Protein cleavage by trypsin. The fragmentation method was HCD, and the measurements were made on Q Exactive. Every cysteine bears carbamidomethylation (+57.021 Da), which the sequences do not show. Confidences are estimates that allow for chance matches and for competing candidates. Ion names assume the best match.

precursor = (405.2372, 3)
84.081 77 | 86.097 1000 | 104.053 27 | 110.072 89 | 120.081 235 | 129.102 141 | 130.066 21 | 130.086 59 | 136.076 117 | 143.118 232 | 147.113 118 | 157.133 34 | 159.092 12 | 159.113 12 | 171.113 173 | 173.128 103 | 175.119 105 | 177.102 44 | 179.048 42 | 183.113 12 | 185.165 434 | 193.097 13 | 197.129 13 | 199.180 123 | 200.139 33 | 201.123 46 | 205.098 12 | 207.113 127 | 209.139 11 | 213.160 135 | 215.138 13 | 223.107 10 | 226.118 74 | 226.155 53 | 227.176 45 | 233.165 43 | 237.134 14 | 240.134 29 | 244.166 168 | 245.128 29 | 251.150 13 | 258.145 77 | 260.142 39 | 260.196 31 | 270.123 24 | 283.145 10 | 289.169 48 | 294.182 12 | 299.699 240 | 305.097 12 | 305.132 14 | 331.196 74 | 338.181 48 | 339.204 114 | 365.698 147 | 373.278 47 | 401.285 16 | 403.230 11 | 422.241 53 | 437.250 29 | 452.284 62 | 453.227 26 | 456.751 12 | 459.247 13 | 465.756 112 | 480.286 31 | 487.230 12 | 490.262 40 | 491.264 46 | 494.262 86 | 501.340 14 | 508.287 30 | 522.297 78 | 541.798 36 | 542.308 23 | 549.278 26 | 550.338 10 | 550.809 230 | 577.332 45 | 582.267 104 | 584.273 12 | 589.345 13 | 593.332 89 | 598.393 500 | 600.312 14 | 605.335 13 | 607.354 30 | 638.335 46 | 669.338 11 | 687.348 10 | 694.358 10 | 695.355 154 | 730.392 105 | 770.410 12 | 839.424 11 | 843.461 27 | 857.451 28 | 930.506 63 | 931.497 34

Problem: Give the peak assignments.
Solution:
ion	m/z
immonium K-NH3	84.081
immonium L/I	86.097
immonium H	110.072
y(1)-H2O	129.102
y(1)-NH3	130.086
immonium Y	136.076
a(2)	143.118
y(1)	147.113
b(2)	171.113
int(LS-CO)	173.128
int(LS-H2O)	183.113
int(LS)	201.123
int(HV-CO)	209.139
y(2)-H2O	226.155
int(HV)	237.134
int(GLS-H2O)	240.134
y(2)	244.166
int(LH)	251.150
int(GLS)	258.145
y(3)	331.196
int(SLH)	338.181
y(6) 2+	365.698
y(7) 2+	422.241
int(SLHV)	437.250
y(8)-H2O 2+	456.751
y(8) 2+	465.756
int(HVYS)	487.230
y(4)	494.262
y(9) 2+	522.297
y(10)-H2O 2+	541.798
y(10) 2+	550.809
y(5)	593.332
precursor 2+	607.354
y(6)	730.392
y(8)	930.506

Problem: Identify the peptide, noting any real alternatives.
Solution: LGLSLHVYSPK
Assignment confidence: high, 99%